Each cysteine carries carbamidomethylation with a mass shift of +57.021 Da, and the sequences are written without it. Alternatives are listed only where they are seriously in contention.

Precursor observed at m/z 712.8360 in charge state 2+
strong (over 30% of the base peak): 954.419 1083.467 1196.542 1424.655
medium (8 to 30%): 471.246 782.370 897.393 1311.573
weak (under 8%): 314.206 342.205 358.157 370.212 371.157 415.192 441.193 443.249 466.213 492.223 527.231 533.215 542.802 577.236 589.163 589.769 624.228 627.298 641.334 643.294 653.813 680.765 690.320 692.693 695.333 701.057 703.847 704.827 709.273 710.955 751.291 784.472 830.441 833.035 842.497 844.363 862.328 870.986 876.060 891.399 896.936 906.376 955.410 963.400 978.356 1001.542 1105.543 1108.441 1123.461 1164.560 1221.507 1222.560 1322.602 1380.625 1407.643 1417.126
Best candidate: LDLEGDSNDYVGK - very high
Bond coverage: 9 of 12
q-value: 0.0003
Measured neutral mass: 1423.657 Da
Residues the ladder does not order: D9-V11, G12-K13
Peak assignments: [(695.333, "y6"), (782.370, "y7 +S"), (897.393, "y8 +D"), (954.419, "y9 +G"), (1083.467, "y10 +E"), (1196.542, "y11 +L"), (1311.573, "y12 +D"), (342.205, "b3 +LDL"), (471.246, "b4 +E"), (643.294, "b6 +GD"), (844.363, "b8 +SN"), (1221.507, "b11 +DYV"), (589.769, "y11-H2O 2+"), (314.206, "a3"), (443.249, "a4"), (1424.655, "parent")]

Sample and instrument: Organism: Phytophthora nicotianae. Sample details: material: zoospore cell body membrane fraction; time: zoospore stage; medium: V8 liquid medium, then 2% water agar for 7 days, zoospores released in water; extract: membrane-enriched (Mem-PER), SDS-PAGE gel band in-gel tryptic digest. Cleavage enzyme: trypsin. Mass spectrometer: timsTOF Pro.